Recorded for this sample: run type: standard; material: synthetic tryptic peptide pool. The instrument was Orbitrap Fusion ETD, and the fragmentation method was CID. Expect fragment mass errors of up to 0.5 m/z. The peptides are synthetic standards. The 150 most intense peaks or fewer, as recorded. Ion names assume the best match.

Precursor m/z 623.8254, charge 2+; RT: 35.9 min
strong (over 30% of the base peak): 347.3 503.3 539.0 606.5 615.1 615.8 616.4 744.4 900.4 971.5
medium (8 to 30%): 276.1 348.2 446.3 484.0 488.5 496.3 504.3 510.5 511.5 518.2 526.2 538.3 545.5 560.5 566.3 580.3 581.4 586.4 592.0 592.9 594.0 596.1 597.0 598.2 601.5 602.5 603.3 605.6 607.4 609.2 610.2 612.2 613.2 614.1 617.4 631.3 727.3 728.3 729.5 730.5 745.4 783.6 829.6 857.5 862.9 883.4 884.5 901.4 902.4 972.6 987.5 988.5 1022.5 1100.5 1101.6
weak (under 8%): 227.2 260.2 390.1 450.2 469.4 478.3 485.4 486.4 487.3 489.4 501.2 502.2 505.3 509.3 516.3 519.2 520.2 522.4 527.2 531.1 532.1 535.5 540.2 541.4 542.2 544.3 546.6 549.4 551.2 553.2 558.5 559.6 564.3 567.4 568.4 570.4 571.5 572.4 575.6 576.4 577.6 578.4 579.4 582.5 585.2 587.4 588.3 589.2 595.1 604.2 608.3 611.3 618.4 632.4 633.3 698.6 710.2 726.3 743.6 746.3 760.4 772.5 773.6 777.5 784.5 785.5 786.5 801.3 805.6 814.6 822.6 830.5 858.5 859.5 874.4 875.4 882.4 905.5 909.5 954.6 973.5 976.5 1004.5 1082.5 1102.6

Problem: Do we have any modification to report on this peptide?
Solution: The answer is no.

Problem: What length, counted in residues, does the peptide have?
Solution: Residues: 11.

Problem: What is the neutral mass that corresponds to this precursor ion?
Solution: M = (m/z − 1.00728) × 2 = 1245.636 Da.

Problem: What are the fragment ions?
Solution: 503.3: y4; 631.3: y5; 971.5: y8; 580.3: y10^2+; 276.1: b3; 616.4: b6; 1100.5: b10; 954.6: y8-NH3; 1082.5: b10-H2O; 744.4: y6 or b7; 857.5: y7 or b8; 615.1: p-H2O^2+; 615.8: p-NH3^2+; 504.3: y4 M+1; 617.4: b6 M+1; 972.6: y8 M+1

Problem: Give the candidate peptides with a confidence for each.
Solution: SGMNLLQIQDK, probability 98%

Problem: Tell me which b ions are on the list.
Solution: b3, b6 and b10.